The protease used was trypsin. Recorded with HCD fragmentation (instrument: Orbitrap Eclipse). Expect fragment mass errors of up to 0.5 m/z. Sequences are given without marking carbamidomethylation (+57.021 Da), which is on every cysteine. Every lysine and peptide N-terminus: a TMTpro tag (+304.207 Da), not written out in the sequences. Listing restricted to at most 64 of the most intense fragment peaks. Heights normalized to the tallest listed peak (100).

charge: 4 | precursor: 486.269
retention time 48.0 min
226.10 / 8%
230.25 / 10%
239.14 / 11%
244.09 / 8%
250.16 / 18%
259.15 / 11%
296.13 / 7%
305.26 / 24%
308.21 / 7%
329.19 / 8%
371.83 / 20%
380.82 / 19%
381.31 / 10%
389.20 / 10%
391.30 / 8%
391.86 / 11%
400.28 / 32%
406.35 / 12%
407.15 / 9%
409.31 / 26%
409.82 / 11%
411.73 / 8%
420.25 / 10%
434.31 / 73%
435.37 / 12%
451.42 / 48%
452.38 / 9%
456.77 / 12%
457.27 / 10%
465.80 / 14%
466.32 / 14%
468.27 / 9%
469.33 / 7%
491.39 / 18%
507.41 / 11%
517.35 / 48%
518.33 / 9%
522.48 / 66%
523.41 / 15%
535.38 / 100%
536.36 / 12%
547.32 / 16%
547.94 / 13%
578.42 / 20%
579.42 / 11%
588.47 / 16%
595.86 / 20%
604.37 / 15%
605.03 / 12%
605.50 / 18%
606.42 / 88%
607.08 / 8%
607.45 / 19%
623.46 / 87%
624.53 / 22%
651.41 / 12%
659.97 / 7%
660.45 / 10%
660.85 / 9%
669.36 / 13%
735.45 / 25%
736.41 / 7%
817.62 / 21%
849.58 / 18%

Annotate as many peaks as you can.
451.42: y1 +K, 522.48: y2 +A, 623.46: y3 +T, 817.62: y5 +GH, 465.80: y6++ +L, 547.32: y7++ +Y, 604.37: y8++ +N, 434.31: b1 +E, 535.38: b2 +T, 606.42: b3 +A, 735.45: b4 +E, 849.58: b5 +N, 605.50: y3-H2O, 659.97: y9-H2O++, 517.35: b2-H2O, 406.35: a1, 507.41: a2, 578.42: a3, 435.37: b1 isotope, 452.38: y1 isotope, 518.33: b2-H2O isotope, 523.41: y2 isotope, 536.36: b2 isotope, 624.53: y3 isotope, 736.41: b4 isotope

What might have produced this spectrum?
ETAENYLGHTAK
P(correct): 99%